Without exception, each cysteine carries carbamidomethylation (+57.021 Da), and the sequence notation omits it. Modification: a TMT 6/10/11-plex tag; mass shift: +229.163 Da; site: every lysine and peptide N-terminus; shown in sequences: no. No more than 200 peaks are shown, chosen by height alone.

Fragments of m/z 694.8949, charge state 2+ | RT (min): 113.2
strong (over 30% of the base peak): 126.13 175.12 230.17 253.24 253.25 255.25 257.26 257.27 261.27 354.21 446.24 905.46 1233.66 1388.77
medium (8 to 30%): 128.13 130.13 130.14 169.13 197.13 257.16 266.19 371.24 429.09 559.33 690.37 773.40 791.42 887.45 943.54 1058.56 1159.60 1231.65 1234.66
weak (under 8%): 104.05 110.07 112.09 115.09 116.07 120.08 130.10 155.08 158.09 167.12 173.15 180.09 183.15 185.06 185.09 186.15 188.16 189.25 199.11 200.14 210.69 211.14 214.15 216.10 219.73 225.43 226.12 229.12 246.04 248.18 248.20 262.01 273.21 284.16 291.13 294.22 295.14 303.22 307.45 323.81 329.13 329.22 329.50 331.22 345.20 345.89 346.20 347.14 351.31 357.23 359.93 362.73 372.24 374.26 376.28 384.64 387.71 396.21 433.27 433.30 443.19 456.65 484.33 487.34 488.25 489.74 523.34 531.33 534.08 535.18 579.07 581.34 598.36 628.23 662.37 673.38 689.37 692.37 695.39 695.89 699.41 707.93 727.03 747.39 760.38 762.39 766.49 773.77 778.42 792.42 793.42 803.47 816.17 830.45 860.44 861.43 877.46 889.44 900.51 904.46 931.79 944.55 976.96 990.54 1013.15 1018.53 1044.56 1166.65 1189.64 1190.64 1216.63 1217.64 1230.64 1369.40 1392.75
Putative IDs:
* TDLMTNIPVR 0.99
Chemical formula: C57[13C]4H106N15[15N]O18S | Calculated monoisotopic mass: 1387.7696 Da | Explained intensity: 45% | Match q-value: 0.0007 | Protein match: 15-hydroxyprostaglandin dehydrogenase [NAD(+)] (A0A3Q2EKM4) | Residues: 188-197 | Organism: Cyprinodon variegatus | Observed mass: 1387.775 Da | Order not shown by the fragments: P8-V9
Marked peaks: 175.12 = y1; 371.24 = y3; 484.33 = y4; 598.36 = y5; 699.41 = y6; 830.45 = y7; 943.54 = y8; 1058.56 = y9; 331.22 = b1; 446.24 = b2; 559.33 = b3; 690.37 = b4; 791.42 = b5; 905.46 = b6; 1018.53 = b7; 158.09 = y1-NH3; 257.16 = y2-NH3; 354.21 = y3-NH3; 581.34 = y5-NH3; 773.40 = b5-H2O; 887.45 = b6-H2O; 303.22 = a1; 531.33 = a3; 662.37 = a4; 877.46 = a6; 1388.77 = p; 329.13 = MTN-H2O internal; 347.14 = MTN internal; 104.05 = immonium M; 112.09 = immonium R-NH3; 230.17 = cleaved tag; 126.13 = reporter ion; 128.13 = reporter ion; 130.13 = reporter ion; 130.14 = reporter ion; 372.24 = y3 isotope; 792.42 = b5 isotope; 944.55 = y8 isotope

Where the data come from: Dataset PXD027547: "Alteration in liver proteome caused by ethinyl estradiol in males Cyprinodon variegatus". The sample was sourced from Cyprinodon variegatus. The sample: run type: fraction series; material: liver; sex: male; TMT mix: 5 ethinyl estradiol 100 ng/L pools and 5 solvent control (DMSO) pools; time: 7 days exposure. Peptides were generated by digestion with trypsin. Instrument used: LTQ Orbitrap Elite.